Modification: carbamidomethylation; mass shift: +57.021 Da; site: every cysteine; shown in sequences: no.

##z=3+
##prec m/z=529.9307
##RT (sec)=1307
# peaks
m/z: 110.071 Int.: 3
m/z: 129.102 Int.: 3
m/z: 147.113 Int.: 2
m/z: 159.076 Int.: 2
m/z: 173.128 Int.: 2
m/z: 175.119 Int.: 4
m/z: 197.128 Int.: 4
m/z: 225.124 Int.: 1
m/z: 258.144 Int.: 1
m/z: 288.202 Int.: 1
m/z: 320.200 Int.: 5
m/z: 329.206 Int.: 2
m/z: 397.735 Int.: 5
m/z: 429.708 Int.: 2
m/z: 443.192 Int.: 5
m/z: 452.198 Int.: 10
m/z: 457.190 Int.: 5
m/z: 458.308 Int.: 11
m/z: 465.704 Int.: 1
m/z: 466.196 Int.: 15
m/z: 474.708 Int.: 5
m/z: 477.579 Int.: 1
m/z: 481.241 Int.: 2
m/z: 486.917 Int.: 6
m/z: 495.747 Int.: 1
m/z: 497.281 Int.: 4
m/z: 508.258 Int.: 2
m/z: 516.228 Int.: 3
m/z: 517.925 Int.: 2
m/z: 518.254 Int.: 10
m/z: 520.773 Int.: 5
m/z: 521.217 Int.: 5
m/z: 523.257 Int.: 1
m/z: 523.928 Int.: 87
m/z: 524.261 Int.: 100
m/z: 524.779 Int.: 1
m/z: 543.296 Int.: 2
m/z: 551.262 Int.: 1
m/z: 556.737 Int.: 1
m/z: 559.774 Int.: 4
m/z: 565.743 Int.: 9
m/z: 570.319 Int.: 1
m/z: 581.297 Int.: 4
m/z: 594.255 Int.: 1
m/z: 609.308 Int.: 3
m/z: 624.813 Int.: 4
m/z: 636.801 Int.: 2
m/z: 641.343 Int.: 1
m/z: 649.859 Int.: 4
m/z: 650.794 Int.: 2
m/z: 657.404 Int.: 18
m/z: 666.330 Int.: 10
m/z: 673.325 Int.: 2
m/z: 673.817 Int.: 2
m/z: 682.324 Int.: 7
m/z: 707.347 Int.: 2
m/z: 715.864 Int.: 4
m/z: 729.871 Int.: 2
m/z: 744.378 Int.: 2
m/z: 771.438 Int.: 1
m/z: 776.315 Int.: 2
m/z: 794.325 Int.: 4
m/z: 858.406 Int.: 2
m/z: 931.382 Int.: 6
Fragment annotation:
| m/z | ion |
|---|---|
| 110.071 | imm H |
| 175.119 | y1 |
| 288.202 | y2 |
| 329.206 | y6(2+) |
| 397.735 | y7(2+) |
| 457.190 | b8-H2O(2+) |
| 458.308 | y4 |
| 466.196 | b8(2+) |
| 486.917 | y13(3+) |
| 521.217 | b9-H2O(2+) |
| 523.928 | p-H2O(3+) |
| 524.261 | p-NH3(3+) |
| 543.296 | y10(2+) |
| 556.737 | b10-H2O(2+) |
| 565.743 | b10(2+) |
| 594.255 | b11(2+) |
| 641.343 | y12-NH3(2+) |
| 649.859 | y12(2+) |
| 650.794 | b12(2+) |
| 657.404 | y6 |
| 729.871 | y13(2+) |
| 776.315 | b7-H2O |
| 794.325 | b7 |
| 931.382 | b8 |
Putative peptide: ECGRGFSHQAGLIR
Match probability: 99%
Modified residues: only the fixed ones
Chemical formula: C66H106N24O20S
Precursor mass error: -2.1 ppm
Backbone bonds with an ion: 9 of 13
Neutral mass: 1586.770 Da
Residues the ladder does not order: G3-R4, G5-S7, Q9-A10

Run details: Experimental condition: run type: standard. Fragmentation = HCD. Origin: chemical peptide synthesis.